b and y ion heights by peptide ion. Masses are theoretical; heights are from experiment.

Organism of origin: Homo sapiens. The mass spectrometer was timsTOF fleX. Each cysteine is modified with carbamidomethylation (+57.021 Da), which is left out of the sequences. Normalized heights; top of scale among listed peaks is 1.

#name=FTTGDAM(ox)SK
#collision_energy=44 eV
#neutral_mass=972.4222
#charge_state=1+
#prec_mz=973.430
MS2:
381.180 = 1.000 y3; 452.217 = 0.654 y4; 567.244 = 0.692 y5; 624.266 = 0.711 y6; 725.313 = 0.981 y7;
827.324 = 0.481 b8

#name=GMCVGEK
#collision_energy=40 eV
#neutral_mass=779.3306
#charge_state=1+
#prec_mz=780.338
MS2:
276.155 = 0.457 y2; 333.177 = 1.000 y3; 349.100 = 0.762 b3; 592.276 = 0.209 y5; 634.232 = 0.619 b6

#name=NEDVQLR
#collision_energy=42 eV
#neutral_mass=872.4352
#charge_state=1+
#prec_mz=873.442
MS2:
359.120 = 1.000 b3; 416.262 = 0.420 y3; 515.330 = 0.341 y4; 586.247 = 0.435 b5; 630.357 = 0.427 y5

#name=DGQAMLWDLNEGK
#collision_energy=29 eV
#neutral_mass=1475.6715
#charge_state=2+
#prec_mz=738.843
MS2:
301.114 = 0.395 b3; 333.177 = 0.170 y3; 372.151 = 0.148 b4; 447.220 = 0.189 y4; 503.192 = 0.447 b5;
560.304 = 0.156 y5; 616.276 = 0.189 b6; 675.331 = 0.082 y6; 802.355 = 0.104 b7; 861.410 = 1.000 y7;
917.382 = 0.110 b8; 974.494 = 0.216 y8; 1030.466 = 0.063 b9; 1105.535 = 0.247 y9; 1176.572 = 0.137 y10;
1273.552 = 0.225 b11

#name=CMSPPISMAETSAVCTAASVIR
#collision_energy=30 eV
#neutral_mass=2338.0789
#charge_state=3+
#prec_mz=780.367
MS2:
474.303 = 0.792 y4; 545.341 = 1.000 y5; 717.425 = 0.844 y7; 773.332 = 0.701 b7; 827.400 = 0.779 y16^2;
877.456 = 0.610 y8; 904.373 = 0.377 b8; 976.524 = 0.571 y9; 1047.562 = 0.766 y10; 1104.452 = 0.701 b10;
1235.641 = 0.286 y12

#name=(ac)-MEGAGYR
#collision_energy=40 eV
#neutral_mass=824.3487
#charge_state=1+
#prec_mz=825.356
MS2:
338.182 = 1.000 y2; 360.122 = 0.569 b3; 488.181 = 1.000 b5; 523.262 = 0.323 y5; 651.244 = 0.138 b6

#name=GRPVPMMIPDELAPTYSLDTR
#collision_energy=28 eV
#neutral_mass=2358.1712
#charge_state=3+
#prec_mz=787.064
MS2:
410.251 = 0.589 b4; 441.738 = 0.794 b8^2; 476.740 = 0.916 y8^2; 512.259 = 0.757 y9^2; 591.310 = 0.664 y5;
612.299 = 0.822 b11^2; 638.344 = 0.589 b6; 668.841 = 0.841 b12^2; 704.360 = 0.981 b13^2; 739.362 = 0.860 y13^2;
754.373 = 0.794 y6; 769.385 = 0.607 b7; 855.421 = 0.757 y7; 882.469 = 0.112 b8; 884.942 = 0.542 b16^2;
952.473 = 1.000 y8; 1023.511 = 0.785 y9; 1073.532 = 0.561 y19^2; 1136.595 = 0.383 y10; 1407.712 = 0.206 b13;
1477.717 = 0.252 y13

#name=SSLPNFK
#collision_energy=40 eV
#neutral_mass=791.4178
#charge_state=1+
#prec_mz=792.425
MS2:
385.208 = 0.224 b4; 408.224 = 0.500 y3; 499.251 = 0.359 b5; 505.277 = 1.000 y4; 618.361 = 0.341 y5;
646.320 = 0.406 b6

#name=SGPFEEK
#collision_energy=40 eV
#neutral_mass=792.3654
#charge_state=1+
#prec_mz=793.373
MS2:
276.155 = 0.273 y2; 405.198 = 0.386 y3; 518.225 = 0.670 b5; 647.267 = 0.705 b6; 649.319 = 1.000 y5

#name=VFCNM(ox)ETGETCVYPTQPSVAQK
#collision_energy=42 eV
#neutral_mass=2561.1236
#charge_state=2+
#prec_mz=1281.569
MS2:
629.362 = 0.624 y6; 757.420 = 0.670 y7; 797.296 = 1.000 b6; 898.343 = 0.282 b7; 955.365 = 0.506 b8;
955.521 = 0.941 y9; 1118.584 = 0.529 y10; 1377.683 = 0.588 y12; 1444.554 = 0.553 b12; 1478.731 = 0.812 y13

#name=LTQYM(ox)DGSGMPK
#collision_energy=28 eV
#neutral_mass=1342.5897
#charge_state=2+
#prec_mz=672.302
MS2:
244.166 = 0.431 y2; 343.198 = 0.562 b3; 432.228 = 0.497 y4; 506.261 = 1.000 b4; 576.281 = 0.366 y6;
653.296 = 0.170 b5; 691.308 = 0.516 y7; 825.345 = 0.118 b7; 838.343 = 0.451 y8; 969.398 = 0.131 b9;
1001.407 = 0.438 y9; 1100.439 = 0.137 b10; 1129.465 = 0.124 y10; 1230.513 = 0.118 y11

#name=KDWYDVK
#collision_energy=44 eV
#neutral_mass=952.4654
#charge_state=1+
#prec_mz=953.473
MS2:
524.271 = 0.392 y4; 593.272 = 0.620 b4; 708.299 = 1.000 b5; 710.351 = 0.607 y5; 807.367 = 0.937 b6;
825.378 = 0.937 y6

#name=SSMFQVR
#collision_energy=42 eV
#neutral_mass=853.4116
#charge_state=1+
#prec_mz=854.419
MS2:
306.112 = 0.960 b3; 402.246 = 1.000 y3; 453.180 = 0.803 b4; 549.314 = 0.908 y4; 581.239 = 0.737 b5;
680.355 = 0.132 y5